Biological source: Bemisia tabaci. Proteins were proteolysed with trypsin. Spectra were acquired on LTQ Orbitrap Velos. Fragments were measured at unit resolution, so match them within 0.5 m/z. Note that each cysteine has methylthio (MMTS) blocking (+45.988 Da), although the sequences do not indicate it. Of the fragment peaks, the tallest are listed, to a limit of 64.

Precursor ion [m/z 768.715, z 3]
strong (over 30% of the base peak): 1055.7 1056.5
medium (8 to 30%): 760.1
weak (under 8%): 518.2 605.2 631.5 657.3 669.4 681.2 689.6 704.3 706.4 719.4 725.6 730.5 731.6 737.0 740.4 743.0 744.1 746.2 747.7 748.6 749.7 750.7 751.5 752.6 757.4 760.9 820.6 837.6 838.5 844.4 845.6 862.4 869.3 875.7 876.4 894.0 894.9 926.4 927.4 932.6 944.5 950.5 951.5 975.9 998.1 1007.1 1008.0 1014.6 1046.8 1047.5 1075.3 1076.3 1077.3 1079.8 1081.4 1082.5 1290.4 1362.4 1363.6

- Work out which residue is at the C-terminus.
  Lysine [K].

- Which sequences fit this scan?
  1. GHPLLIVNVASQCGYTGTHYK (near certain, 99%)

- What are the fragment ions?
  605.2  y5
704.3  y19 3+
706.4  y6
837.6  y15 2+
894.0  y16 2+
950.5  y17 2+
1055.7  y19 2+
1075.3  y9
1076.3  y9 iso1

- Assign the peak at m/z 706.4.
  Ion: y6. m/z: 706.4. Corresponds to the last 6 residues (TGTHYK), charge 1+.